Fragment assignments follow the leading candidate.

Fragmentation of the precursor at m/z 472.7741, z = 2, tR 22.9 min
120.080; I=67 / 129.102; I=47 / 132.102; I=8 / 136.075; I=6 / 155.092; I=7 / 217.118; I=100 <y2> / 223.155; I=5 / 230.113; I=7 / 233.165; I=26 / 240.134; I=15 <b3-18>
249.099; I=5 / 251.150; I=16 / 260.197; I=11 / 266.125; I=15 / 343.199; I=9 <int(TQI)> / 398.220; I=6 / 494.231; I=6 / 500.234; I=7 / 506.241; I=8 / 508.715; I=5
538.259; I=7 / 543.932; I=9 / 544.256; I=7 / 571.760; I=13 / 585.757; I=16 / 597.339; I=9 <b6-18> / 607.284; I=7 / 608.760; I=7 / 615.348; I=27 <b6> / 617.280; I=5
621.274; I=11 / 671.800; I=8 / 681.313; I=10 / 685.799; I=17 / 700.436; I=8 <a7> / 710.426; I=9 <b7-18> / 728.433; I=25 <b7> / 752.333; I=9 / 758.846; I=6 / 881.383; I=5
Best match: IGSKTQIPT
Match probability: 50%
Could also be: something unlisted (prob. 50%)
Measured neutral mass: 943.534 Da

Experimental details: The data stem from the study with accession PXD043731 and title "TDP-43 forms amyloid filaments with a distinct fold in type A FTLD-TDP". The sample was obtained from Homo sapiens. Digested with chymotrypsin. Mass spectrometer Orbitrap Eclipse, fragmentation HCD.